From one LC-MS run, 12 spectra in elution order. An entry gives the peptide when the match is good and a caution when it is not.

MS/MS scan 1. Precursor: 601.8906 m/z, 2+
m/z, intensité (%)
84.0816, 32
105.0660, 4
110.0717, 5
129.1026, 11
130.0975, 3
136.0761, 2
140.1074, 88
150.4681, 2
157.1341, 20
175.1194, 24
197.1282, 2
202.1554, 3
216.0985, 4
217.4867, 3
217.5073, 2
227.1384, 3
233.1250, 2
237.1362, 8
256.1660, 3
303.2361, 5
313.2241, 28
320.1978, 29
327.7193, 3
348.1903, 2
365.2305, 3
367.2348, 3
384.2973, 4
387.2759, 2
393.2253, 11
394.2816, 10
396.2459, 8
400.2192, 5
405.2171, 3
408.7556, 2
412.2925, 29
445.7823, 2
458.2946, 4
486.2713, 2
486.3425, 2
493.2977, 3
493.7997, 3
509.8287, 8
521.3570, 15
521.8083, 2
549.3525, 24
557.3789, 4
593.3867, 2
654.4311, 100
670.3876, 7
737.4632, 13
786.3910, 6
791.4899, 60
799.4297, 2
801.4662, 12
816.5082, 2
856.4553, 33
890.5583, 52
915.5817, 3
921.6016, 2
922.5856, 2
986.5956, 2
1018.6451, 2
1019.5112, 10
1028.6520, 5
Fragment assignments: {"y6": 654.4311, "y7": 791.4899, "y8": 890.5583, "imm(K-NH3)": 84.0816, "b3": 412.2925, "b2": 313.2241, "b4": 549.3525, "y1": 175.1194, "a1": 157.1341, "a4": 521.3570, "b3-H2O": 394.2816, "y9++": 509.8287, "y7++": 396.2459, "VH internal": 237.1362, "b9": 1028.6520, "imm(H)": 110.0717, "a3": 384.2973, "b8++": 458.2946, "y5": 557.3789, "y6++": 327.7193, "b8": 915.5817, "PAVV internal": 367.2348, "KVH internal": 365.2305, "y4": 486.3425, "y8++": 445.7823, "parent-NH3++": 593.3867, "y9": 1018.6451, "y3": 387.2759, "b7++": 408.7556, "b7": 816.5082}
Proposed sequence: K[+56.0262]KVHPAVVIR
Reliability: fairly high
Also possible: none in contention

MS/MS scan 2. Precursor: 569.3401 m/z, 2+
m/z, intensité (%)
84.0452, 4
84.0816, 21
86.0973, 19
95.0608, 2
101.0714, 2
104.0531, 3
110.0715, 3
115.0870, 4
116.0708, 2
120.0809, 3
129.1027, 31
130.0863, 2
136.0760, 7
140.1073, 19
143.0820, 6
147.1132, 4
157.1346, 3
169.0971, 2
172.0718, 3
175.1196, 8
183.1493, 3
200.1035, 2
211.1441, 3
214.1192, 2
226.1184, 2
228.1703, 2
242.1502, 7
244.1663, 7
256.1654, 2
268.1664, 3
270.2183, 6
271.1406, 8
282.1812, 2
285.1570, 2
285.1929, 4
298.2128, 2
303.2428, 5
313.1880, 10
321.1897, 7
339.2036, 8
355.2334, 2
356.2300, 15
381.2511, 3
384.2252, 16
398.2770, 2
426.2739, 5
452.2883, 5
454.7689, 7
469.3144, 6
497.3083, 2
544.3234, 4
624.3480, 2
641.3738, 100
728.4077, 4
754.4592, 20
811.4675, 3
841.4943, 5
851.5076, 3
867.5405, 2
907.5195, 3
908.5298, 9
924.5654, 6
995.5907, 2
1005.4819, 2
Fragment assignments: {"y6": 641.3738, "y7": 754.4592, "imm(L/I)": 86.0973, "b5": 384.2252, "a5": 356.2300, "GK[+56.0262]A internal": 313.1880, "y1": 175.1196, "b4": 271.1406, "y6++": 321.1897, "GK[+56.0262] internal": 242.1502, "a6": 469.3144, "b2": 143.0820, "y9": 924.5654, "a2": 115.0870, "y5": 544.3234, "GLLP internal": 381.2511, "LP internal": 211.1441, "LP-CO internal": 183.1493, "LPG internal": 268.1664, "b6": 497.3083, "AAG internal": 200.1035, "y6-NH3": 624.3480, "AGLL internal": 355.2334, "y8": 867.5405, "K[+56.0262]A-CO internal": 228.1703, "b3": 214.1192, "K[+56.0262]A internal": 256.1654}
Proposed sequence: AAAGLLPGGK[+56.0262]AR
Reliability: fairly high
Also possible: none in contention

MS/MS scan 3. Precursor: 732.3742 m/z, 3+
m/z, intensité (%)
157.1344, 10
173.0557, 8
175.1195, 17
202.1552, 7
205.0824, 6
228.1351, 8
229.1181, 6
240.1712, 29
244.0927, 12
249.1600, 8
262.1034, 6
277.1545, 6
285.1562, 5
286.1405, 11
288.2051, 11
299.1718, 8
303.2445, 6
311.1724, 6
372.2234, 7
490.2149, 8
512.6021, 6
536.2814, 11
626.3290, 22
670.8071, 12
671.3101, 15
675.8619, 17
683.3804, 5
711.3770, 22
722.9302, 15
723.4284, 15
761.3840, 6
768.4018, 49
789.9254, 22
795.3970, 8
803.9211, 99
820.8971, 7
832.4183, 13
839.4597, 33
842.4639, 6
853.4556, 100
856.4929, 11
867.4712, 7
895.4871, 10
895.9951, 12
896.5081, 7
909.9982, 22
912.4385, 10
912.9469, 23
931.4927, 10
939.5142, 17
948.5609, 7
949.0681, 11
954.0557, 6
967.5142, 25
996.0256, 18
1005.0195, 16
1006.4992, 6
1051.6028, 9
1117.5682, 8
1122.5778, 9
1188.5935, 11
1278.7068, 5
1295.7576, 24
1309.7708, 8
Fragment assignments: {"b16++": 853.4556, "b15++": 803.9211, "b14++": 768.4018, "b18++": 967.5142, "b11++": 626.3290, "b13++": 711.3770, "b17++": 909.9982, "b19++": 996.0256, "b12++": 675.8619, "y3-H2O": 244.0927, "DVA internal": 286.1405, "a1": 157.1344, "DG internal": 173.0557, "y5": 490.2149, "y2": 205.0824, "LD internal": 229.1181, "y3": 262.1034, "VAN internal": 285.1562}
Proposed sequence: K[+56.0262]PRPTRAEGSDVANAVLDGAD
Reliability: very low
Also possible: none in contention

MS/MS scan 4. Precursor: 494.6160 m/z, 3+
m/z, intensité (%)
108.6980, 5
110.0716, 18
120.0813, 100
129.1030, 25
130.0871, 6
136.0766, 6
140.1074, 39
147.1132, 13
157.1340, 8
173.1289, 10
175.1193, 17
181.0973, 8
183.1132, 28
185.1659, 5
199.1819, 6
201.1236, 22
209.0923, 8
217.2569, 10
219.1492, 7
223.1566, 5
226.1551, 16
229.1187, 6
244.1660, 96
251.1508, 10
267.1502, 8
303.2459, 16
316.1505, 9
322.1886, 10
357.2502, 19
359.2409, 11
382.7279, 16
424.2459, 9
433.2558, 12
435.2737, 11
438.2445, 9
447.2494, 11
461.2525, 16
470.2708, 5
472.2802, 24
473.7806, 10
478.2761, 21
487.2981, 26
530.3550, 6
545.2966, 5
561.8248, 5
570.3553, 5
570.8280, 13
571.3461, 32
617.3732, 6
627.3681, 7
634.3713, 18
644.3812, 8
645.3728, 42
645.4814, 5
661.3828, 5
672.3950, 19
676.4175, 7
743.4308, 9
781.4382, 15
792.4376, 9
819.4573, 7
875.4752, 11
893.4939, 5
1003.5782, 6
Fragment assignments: {"imm(F)": 120.0813, "y2": 244.1660, "b5-H2O": 645.3728, "y5": 571.3461, "y1-H2O": 129.1030, "y4": 472.2802, "a2": 201.1236, "y6": 672.3950, "y3": 357.2502, "imm(H)": 110.0716, "y2-H2O": 226.1551, "b4-H2O": 461.2525, "y1": 147.1132, "y9++": 570.8280, "b7-H2O++": 447.2494, "LHK[+56.0262] internal": 435.2737, "HK[+56.0262] internal": 322.1886, "LH internal": 251.1508, "TVD internal": 316.1505, "b6-H2O": 792.4376, "y10++": 627.3681, "y7": 819.4573, "b2": 229.1187, "y1-NH3": 130.0871, "y8": 1003.5782, "b7-H2O": 893.4939, "LH-CO internal": 223.1566, "y9-H2O++": 561.8248}
Proposed sequence: EVLHK[+56.0262]FTVDLPK
Reliability: fairly high
Also possible: none in contention

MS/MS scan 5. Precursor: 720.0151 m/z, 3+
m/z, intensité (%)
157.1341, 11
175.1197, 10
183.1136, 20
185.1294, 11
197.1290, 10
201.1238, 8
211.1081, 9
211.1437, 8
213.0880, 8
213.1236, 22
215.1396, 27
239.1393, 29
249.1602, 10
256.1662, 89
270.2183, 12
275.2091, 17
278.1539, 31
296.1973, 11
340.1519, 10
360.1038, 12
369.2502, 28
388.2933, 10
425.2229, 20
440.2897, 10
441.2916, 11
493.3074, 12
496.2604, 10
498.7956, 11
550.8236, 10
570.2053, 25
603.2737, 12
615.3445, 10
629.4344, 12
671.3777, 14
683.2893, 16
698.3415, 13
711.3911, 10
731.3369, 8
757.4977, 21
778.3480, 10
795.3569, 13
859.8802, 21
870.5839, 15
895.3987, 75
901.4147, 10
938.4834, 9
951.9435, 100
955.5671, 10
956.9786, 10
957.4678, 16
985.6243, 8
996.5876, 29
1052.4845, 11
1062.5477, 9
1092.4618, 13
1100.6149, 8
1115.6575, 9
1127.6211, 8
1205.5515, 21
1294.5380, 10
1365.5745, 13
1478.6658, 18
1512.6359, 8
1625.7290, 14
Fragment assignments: {"y16++": 951.9435, "b2": 256.1662, "y15++": 895.3987, "y2": 278.1539, "b2-NH3": 239.1393, "b3": 369.2502, "y14++": 859.8802, "y3": 425.2229, "y6": 698.3415, "y13++": 795.3569, "b3++": 185.1294, "y4": 496.2604, "b4": 440.2897, "y12++": 731.3369}
Proposed sequence: AK[+56.0262]LAEQAERYEDMAAFMK
Reliability: fairly high
Also possible: none in contention

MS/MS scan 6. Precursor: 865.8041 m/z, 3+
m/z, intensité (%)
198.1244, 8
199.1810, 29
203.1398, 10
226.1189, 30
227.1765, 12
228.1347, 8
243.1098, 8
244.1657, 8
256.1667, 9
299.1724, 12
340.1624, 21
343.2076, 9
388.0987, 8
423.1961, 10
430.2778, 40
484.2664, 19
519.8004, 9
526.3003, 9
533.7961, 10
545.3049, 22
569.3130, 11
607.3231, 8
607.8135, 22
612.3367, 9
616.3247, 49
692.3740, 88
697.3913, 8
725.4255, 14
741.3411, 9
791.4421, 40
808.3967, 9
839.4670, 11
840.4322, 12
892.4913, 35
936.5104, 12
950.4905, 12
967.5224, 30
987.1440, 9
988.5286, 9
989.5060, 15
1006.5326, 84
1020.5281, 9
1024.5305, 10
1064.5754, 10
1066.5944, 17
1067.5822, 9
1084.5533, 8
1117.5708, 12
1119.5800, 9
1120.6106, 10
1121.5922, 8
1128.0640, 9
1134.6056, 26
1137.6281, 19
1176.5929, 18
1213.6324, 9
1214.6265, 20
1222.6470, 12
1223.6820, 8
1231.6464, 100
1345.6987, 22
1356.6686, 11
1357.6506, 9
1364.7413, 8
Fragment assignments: {"y10": 1231.6464, "y5": 692.3740, "y8": 1006.5326, "y10++": 616.3247, "y6": 791.4421, "y3": 430.2778, "y7": 892.4913, "PQ internal": 226.1189, "b9": 967.5224, "a2": 199.1810, "y9": 1134.6056, "y4": 545.3049, "y10-NH3++": 607.8135, "y11": 1345.6987, "NPQ internal": 340.1624, "y10-NH3": 1214.6265, "b9++": 484.2664, "b11": 1137.6281, "y21-NH3++": 1176.5929, "b10": 1066.5944, "y8-NH3": 989.5060, "b7": 725.4255, "y9-NH3": 1117.5708, "b9-NH3": 950.4905, "K[+56.0262]N internal": 299.1724, "b2": 227.1765, "b8": 839.4670, "b11++": 569.3130, "b11-NH3": 1120.6106, "b10++": 533.7961, "y8-H2O": 988.5286, "AK[+56.0262] internal": 256.1667, "y10-H2O": 1213.6324, "K[+56.0262]NQV internal": 526.3003, "QV internal": 228.1347, "NQ internal": 243.1098, "b13": 1364.7413, "PQ-CO internal": 198.1244, "y10-H2O++": 607.3231}
Proposed sequence: LIGDAAK[+56.0262]NQVALNPQNTVFDAK[+56.0262]R
Reliability: fairly high
Also possible: none in contention

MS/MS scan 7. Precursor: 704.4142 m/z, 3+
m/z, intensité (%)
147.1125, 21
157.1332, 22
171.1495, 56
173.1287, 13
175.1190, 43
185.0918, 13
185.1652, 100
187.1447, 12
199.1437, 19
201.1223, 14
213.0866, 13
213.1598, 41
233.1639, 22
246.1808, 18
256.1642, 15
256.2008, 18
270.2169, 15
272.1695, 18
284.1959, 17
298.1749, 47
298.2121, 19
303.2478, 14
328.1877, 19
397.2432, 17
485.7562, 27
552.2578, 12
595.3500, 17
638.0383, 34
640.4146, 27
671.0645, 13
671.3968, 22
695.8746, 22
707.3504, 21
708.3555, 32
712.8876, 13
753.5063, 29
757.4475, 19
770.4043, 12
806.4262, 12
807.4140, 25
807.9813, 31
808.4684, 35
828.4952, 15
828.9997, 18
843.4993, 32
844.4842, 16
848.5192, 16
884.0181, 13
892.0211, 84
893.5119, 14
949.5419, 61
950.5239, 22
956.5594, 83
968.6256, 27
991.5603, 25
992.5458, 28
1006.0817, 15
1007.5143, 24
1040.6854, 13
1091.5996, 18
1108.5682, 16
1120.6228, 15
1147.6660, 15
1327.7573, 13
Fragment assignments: {"a2": 185.1652, "y16++": 892.0211, "y17++": 949.5419, "b2": 213.1598, "y15++": 843.4993, "y14++": 807.9813, "y11++": 671.3968, "y1": 147.1125, "b3": 328.1877, "y13++": 757.4475, "y2": 246.1808, "y18++": 1006.0817, "y8": 1040.6854}
Proposed sequence: VIDPATATSVDLRDIK[+56.0262]IVK as its M+1 isotope
Reliability: fairly high
Also possible: none in contention

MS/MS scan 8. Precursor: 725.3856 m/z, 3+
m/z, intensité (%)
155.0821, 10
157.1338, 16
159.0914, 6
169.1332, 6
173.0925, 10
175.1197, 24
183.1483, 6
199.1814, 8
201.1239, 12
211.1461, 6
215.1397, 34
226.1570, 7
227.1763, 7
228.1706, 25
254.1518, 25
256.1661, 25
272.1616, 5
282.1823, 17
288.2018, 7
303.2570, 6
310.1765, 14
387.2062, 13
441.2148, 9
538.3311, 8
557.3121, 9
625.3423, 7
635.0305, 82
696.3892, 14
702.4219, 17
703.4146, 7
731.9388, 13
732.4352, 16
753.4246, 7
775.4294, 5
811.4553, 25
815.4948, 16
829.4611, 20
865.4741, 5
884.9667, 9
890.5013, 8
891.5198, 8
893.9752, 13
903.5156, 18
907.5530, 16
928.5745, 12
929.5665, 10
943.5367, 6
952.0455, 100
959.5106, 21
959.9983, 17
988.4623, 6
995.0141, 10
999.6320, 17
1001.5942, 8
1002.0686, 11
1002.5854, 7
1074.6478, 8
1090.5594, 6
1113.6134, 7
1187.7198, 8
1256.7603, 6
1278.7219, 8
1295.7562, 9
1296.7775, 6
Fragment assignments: {"b2": 256.1661, "a2": 228.1706, "y1": 175.1197, "y18++": 959.5106, "y16++": 829.4611, "y9": 999.6320, "y6": 702.4219, "y7": 815.4948, "a1": 157.1338, "b3": 387.2062, "y17++": 893.9752, "y8": 928.5745, "y19++": 995.0141, "y17-H2O++": 884.9667, "y11": 1256.7603}
Proposed sequence: K[+56.0262]AMEGAGTDEKALIEILATR as its M+1 isotope
Reliability: low
Also possible: none in contention

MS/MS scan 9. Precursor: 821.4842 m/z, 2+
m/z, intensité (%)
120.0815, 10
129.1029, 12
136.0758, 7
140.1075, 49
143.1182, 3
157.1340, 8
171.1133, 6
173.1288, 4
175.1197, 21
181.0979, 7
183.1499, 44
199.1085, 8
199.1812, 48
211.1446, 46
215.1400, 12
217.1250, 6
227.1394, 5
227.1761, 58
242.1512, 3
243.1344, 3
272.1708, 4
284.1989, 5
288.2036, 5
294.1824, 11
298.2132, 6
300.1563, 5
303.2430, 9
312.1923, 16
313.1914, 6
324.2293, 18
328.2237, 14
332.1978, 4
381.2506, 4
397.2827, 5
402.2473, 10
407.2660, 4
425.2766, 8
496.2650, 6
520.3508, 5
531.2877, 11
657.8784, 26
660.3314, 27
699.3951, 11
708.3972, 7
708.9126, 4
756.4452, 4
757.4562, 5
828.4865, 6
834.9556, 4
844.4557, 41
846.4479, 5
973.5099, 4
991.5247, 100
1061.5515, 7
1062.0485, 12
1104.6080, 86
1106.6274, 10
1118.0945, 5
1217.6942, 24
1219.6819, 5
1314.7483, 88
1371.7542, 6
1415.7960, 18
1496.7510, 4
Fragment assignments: {"y7": 991.5247, "y10": 1314.7483, "y8": 1104.6080, "b2": 227.1761, "a2": 199.1812, "PI internal": 211.1446, "PI-CO internal": 183.1499, "y6": 844.4557, "y5": 660.3314, "y10++": 657.8784, "y9": 1217.6942, "y1": 175.1197, "y11": 1415.7960, "PII internal": 324.2293, "LTP internal": 312.1923, "b3": 328.2237, "LT internal": 215.1400, "LTP-H2O internal": 294.1824, "y4": 531.2877, "y11-H2O++": 699.3951, "y3": 402.2473, "imm(F)": 120.0815, "b4": 425.2766, "TP internal": 199.1085, "TP-H2O internal": 181.0979, "y11++": 708.3972, "TP-CO internal": 171.1133, "y7++": 496.2650, "y2": 288.2036, "a4": 397.2827, "b5-H2O": 520.3508, "FK[+56.0262] internal": 332.1978, "b4-H2O": 407.2660, "y7-H2O": 973.5099}
Proposed sequence: ILTPIIFK[+56.0262]EENLR
Reliability: fairly high
Also possible: none in contention

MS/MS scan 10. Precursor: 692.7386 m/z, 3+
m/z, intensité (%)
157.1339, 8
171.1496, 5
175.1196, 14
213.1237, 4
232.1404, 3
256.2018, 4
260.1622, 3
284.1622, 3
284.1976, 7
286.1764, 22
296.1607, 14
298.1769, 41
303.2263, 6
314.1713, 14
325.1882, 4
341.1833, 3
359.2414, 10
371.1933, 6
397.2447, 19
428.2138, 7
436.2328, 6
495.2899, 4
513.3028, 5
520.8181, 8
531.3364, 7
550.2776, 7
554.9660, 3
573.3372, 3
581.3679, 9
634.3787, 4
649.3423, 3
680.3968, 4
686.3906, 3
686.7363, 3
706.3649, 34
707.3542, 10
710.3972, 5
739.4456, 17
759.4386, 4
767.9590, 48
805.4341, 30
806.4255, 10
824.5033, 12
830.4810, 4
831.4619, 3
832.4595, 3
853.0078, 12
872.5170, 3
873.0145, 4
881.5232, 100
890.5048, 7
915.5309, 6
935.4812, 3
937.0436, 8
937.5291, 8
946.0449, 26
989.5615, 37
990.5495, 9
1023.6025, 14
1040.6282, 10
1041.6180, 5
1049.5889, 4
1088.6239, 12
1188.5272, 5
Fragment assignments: {"y17++": 881.5232, "y14++": 767.9590, "y18++": 946.0449, "a2": 286.1764, "y13++": 739.4456, "b2": 314.1713, "y1": 175.1196, "b2-H2O": 296.1607, "y9-NH3": 1023.6025, "y16++": 853.0078, "y15++": 824.5033, "y9": 1040.6282, "a1": 157.1339, "y18-NH3++": 937.5291, "y9++": 520.8181, "y18-H2O++": 937.0436, "b4": 428.2138, "y4": 531.3364, "b3": 371.1933, "y7": 830.4810, "PLN internal": 325.1882, "y17-NH3++": 873.0145, "y11++": 634.3787, "y14-NH3++": 759.4386, "y17-H2O++": 872.5170, "parent-NH3+++": 686.7363}
Proposed sequence: K[+56.0262]EGGLGPLNIPLLADVTRR as its M+1 isotope
Reliability: medium
Also possible: none in contention

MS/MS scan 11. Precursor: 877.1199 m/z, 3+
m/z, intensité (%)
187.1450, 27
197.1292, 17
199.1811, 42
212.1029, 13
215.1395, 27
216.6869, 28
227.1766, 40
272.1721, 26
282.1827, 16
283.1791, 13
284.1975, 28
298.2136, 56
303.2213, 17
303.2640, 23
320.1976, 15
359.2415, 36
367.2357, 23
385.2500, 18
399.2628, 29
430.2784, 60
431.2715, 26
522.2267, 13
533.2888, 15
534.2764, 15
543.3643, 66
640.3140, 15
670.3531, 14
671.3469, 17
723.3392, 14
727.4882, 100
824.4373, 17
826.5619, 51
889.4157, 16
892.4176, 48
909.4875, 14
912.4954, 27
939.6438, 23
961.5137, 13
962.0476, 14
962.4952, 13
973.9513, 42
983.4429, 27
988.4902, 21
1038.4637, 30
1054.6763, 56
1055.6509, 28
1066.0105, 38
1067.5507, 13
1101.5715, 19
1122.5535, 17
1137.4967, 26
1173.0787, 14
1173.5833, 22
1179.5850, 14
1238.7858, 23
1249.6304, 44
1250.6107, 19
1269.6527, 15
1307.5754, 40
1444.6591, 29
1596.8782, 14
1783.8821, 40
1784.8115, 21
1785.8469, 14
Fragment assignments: {"y15++": 892.4176, "y16++": 973.9513, "y11": 1307.5754, "y17++": 1066.0105, "y12": 1444.6591, "TLK[+56.0262] internal": 399.2628, "b9": 1055.6509, "b3": 284.1975, "y9": 1137.4967, "b4-H2O": 367.2357, "y19++ isotope": 1173.5833, "b4": 385.2500, "y18++": 1122.5535, "y19++": 1173.0787, "y4": 522.2267}
Proposed sequence: GILTLK[+56.0262]YPIEHGIVTNWDDMEK as its M+1 isotope
Reliability: low
Also possible: none in contention

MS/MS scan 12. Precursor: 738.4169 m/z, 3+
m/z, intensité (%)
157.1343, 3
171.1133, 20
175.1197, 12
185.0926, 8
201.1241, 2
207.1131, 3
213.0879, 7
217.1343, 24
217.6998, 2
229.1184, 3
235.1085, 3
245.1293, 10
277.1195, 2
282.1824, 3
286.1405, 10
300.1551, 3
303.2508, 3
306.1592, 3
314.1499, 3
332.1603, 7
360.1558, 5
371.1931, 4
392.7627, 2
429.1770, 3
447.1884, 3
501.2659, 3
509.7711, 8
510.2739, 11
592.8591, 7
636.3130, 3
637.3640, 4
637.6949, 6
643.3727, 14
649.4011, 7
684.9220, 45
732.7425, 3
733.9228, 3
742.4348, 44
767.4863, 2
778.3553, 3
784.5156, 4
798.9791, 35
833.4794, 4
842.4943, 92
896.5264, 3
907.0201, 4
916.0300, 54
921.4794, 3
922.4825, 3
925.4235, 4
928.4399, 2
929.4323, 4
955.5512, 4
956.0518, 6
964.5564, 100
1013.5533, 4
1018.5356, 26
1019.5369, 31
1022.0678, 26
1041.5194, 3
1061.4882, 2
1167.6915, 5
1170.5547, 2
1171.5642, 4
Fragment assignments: {"y17++": 964.5564, "y15++": 842.4943, "y16++": 916.0300, "y12++": 684.9220, "y13++": 742.4348, "y14++": 798.9791, "y18++": 1022.0678, "PF-CO internal": 217.1343, "b2": 171.1133, "y17+++": 643.3727, "y1": 175.1197, "b3": 286.1405, "PF internal": 245.1293, "DP-CO internal": 185.0926, "y11++": 649.4011, "y10++": 592.8591, "DP internal": 213.0879, "PFS internal": 332.1603, "y17-H2O++ isotope": 956.0518, "y10-NH3": 1167.6915, "DPF internal": 360.1558, "y7": 784.5156, "K[+56.0262]EG internal": 371.1931, "y18-NH3++": 1013.5533, "y16-H2O++": 907.0201, "y17-H2O++": 955.5512, "LDA internal": 300.1551, "FS internal": 235.1085, "FS-CO internal": 207.1131, "ID internal": 229.1184, "parent-NH3+++": 732.7425, "y8-NH3": 896.5264, "PFS-H2O internal": 314.1499, "DPFS internal": 447.1884, "y13-NH3++": 733.9228, "y7++": 392.7627, "y7-NH3": 767.4863, "SL internal": 201.1241}
Proposed sequence: GIDPFSLDALSK[+56.0262]EGIVALRR
Reliability: fairly high
Also possible: none in contention

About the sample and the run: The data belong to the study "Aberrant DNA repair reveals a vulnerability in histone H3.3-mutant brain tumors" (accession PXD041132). The sample was prepared from Homo sapiens. Experimental condition: strain: U2OS; material: cells (histone gel bands from total extract). The proteins were cleaved with trypsin. Acquired on Q Exactive HF with HCD.